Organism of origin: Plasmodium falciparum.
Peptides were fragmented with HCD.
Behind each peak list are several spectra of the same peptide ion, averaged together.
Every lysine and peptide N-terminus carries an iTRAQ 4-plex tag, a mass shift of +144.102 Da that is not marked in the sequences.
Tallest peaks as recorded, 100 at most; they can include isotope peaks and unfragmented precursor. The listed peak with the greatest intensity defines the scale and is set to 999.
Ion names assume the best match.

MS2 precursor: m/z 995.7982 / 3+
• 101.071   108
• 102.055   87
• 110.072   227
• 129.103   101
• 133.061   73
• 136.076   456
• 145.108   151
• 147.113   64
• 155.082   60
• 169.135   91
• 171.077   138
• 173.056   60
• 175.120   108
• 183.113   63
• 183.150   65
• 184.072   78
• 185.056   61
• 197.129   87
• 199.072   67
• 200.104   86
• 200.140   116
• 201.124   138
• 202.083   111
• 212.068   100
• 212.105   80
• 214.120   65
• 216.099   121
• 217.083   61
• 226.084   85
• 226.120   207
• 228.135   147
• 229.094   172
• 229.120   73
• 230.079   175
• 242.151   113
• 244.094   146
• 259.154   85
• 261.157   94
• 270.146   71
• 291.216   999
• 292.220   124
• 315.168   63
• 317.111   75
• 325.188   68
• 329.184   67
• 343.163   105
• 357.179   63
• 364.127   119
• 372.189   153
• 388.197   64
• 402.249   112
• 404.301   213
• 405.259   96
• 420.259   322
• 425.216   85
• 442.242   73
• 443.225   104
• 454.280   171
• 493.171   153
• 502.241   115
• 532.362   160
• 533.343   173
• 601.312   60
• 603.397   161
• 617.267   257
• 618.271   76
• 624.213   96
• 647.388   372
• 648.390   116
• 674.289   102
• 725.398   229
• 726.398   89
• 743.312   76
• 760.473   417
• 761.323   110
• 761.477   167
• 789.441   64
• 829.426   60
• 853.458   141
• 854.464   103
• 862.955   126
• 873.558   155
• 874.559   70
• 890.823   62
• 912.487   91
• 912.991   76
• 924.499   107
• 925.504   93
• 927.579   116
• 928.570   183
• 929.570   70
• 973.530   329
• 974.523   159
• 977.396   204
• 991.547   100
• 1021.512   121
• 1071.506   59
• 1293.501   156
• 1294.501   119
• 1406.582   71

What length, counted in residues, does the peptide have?
Number of residues: 24.

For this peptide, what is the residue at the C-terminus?
Lysine, i.e. K.

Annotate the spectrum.
291.216 = y(1); 420.259 = y(2); 533.343 = y(3); 647.388 = y(4); 760.473 = y(5); 873.558 = y(6); 259.154 = b(1); 388.197 = b(2); 502.241 = b(3); 617.267 = b(4); 674.289 = b(5); 761.323 = b(6); 977.396 = b(8); 1293.501 = b(11); 1406.582 = b(12); 402.249 = y(2)-H2O; 743.312 = b(6)-H2O; 317.111 = internal-DSN; 329.184 = internal-NTI; 343.163 = internal-NDL; 357.179 = internal-NIE; 443.225 = internal-NNTI; 102.055 = immonium E; 145.108 = cleaved tag; 292.220 = y(1) 13C; 618.271 = b(4) 13C; 648.390 = y(4) 13C; 761.477 = y(5) 13C; 874.559 = y(6) 13C; 1294.501 = b(11) 13C

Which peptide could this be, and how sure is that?
* NENDGSTDSNDLFDDNNTIINIEK	confident, 99%

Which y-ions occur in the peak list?
y1, y2, y3, y4, y5 and y6.

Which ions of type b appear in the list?
b1, b2, b3, b4, b5, b6, b8, b11 and b12.

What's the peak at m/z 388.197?
m/z 388.197 represents b(2), namely the first 2 residues (NE), charge 1+.